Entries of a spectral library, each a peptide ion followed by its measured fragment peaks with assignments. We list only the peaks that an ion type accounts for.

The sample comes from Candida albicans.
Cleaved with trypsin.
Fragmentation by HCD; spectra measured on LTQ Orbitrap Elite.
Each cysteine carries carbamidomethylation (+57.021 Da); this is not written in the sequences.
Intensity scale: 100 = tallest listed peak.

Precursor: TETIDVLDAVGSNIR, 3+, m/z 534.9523
102.056	7	immonium E
158.093	4	y1-NH3
175.120	21	y1
203.104	14	a2
231.098	15	b2
259.106	5	GSN internal
314.136	9	b3-H2O
328.189	5	IDV internal
330.167	11	TID internal
332.146	10	b3
343.164	4	DAVG internal
427.225	4	b4-H2O
489.282	11	y4
542.248	6	b5-H2O
546.303	100	y5
560.257	10	b5
641.318	12	b6-H2O
645.372	23	y6
659.329	8	b6
716.409	15	y7
831.437	21	y8
Confidence: 99%

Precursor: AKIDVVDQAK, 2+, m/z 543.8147
101.072	6	immonium Q
129.103	100	y1-H2O
130.087	8	y1-NH3
147.114	13	y1
183.114	4	b2-NH3
200.141	22	b2
201.125	3	y2-NH3
218.151	12	y2
295.215	4	b3-H2O
313.226	7	b3
314.172	2	DVV internal
329.184	6	y3-NH3
343.164	3	VDQ internal
346.210	6	y3
428.253	2	b4
461.238	9	y4
508.299	3	y9 2+
560.309	7	y5
659.382	6	y6
774.404	18	y7
887.487	21	y8
Confidence: 99%

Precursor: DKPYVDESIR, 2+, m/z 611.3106
101.108	9	immonium K
136.076	24	immonium Y
175.120	24	y1
226.120	66	b2-H2O
244.130	36	b2
489.751	32	y8 2+
504.282	22	y4
619.308	22	y5
718.377	39	y6
881.439	31	y7
978.494	100	y8
Confidence: 99%

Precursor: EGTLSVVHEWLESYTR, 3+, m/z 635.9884
102.056	36	a1
110.072	85	immonium H
136.077	100	immonium Y
159.077	16	a2
159.093	42	immonium W
169.062	25	b2-H2O
175.120	43	y1
187.073	16	b2
270.110	18	b3-H2O
272.162	41	GTL internal
366.179	15	VHE internal
376.189	45	y6-NH3 2+
526.264	48	y4
610.793	50	y9 2+
655.309	49	y5
660.320	15	y10 2+
753.374	32	y12 2+
768.395	39	y6
954.473	50	y7
1083.516	54	y8
1220.581	26	y9
Confidence: 99%

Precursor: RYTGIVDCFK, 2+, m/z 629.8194
101.108	2	immonium K
112.087	3	immonium R-NH3
120.082	87	immonium F
129.103	49	y1-H2O
130.087	37	y1-NH3
133.044	34	immonium C(cam)
136.076	8	immonium Y
147.114	57	y1
215.103	8	VD internal
276.066	7	DC internal
276.173	6	y2-H2O
280.113	14	CF-CO internal
294.183	33	y2
308.107	3	CF internal
345.701	3	b6 2+
375.136	3	VDC internal
403.213	3	b7 2+
437.189	3	y3-NH3
454.215	31	y3
478.244	9	b4
563.332	11	a5
569.244	11	y4
574.304	4	b5-NH3
591.329	43	b5
620.816	4	precursor-H2O 2+
621.307	13	precursor-NH3 2+
662.402	13	a6
668.311	6	y5
673.370	3	b6-NH3
690.397	28	b6
788.395	10	b7-NH3
805.424	100	b7
937.456	7	a8
939.465	3	y8
965.456	33	b8
1084.530	26	a9
1102.539	4	y9
1112.524	13	b9
Confidence: 99%